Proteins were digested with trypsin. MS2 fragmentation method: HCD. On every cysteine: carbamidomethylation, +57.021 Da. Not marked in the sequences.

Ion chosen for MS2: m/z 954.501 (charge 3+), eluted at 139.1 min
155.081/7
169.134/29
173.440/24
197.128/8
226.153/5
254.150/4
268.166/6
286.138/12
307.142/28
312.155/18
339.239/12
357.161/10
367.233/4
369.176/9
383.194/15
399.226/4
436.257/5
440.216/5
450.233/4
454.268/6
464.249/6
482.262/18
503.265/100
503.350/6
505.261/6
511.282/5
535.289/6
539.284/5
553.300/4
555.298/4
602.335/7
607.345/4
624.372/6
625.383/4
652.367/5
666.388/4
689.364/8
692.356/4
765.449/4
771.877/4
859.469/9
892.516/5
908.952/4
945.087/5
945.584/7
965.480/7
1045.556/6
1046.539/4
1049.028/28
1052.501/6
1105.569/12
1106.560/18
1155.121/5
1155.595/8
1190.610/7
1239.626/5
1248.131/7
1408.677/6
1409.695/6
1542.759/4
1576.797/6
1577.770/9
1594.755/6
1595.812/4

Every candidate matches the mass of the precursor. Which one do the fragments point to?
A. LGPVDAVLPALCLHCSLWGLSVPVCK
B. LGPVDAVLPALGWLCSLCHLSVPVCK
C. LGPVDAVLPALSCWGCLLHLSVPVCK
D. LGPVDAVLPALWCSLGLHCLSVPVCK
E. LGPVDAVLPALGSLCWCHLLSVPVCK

LGPVDAVLPALCLHCSLWGLSVPVCK, candidate A. In terms of matched b and y ions, the counts are 19 for A, 15 for B, 15 for C, 15 for D and 15 for E.

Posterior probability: 99%
Peaks accounted for:
internal GP 155.081
internal PV-CO 169.134
internal PV 197.128
internal GPV 254.150
b3 268.166
internal VDA 286.138
y2 307.142
internal PVD 312.155
a4 339.239
internal PVC 357.161
b4 367.233
internal GPVD 369.176
internal PVDA 383.194
internal DAVL 399.226
a5 454.268
b5-H2O 464.249
b5 482.262
y4 503.265
b6-H2O 535.289
b6 553.300
internal PALCL 555.298
y5 602.335
a7 624.372
b7 652.367
y6 689.364
internal PALCLH 692.356
b8 765.449
y13++ 771.877
y8 859.469
y9 1045.556
y18++ 1049.028
y19++ 1105.569
y20++ 1155.121
y21++ 1190.610
y22-NH3++ 1239.626
y22++ 1248.131
y13 1542.759